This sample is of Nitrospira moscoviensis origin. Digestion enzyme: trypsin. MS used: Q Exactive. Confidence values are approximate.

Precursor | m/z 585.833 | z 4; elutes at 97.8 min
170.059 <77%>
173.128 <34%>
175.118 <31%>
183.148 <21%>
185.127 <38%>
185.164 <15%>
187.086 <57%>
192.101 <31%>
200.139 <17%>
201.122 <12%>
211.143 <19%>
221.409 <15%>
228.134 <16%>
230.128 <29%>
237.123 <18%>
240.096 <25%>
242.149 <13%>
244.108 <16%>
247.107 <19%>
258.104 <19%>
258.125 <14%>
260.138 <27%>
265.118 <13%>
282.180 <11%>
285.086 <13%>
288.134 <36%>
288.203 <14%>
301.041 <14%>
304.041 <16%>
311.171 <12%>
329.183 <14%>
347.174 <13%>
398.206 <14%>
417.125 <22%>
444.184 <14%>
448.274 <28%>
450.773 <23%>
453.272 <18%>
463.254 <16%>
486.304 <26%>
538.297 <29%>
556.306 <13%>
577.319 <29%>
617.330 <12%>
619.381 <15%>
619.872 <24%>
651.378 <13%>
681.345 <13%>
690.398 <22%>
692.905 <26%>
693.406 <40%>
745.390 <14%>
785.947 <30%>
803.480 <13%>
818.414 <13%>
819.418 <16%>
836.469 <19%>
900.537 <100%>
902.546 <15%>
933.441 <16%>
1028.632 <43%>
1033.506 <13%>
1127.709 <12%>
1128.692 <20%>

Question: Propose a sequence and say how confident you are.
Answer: LATGVGGLTWEQVKPLIESTLK (prob. 99%)

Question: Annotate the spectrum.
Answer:
448.27  y4
577.32  y5
690.40  y6
803.48  y7
900.54  y8
450.77  y8++
1028.63  y9
1127.71  y10
692.91  y12++
785.95  y13++
836.47  y14++
185.13  b2
556.31  b7
619.38  y11-H2O++
619.87  y11-NH3++
538.30  b7-H2O
651.38  b8-H2O
228.13  int GGL
329.18  int ATGV
444.18  int WEQ
453.27  int PLIE
693.41  y12++ M+1

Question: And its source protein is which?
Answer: Appr-1-p processing enzyme family protein (NITMOv2_0033, A0A0K2G7B8), residues 119 to 140.

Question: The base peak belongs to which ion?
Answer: m/z 900.537 represents y8, namely the last 8 residues (PLIESTLK), charge 1+.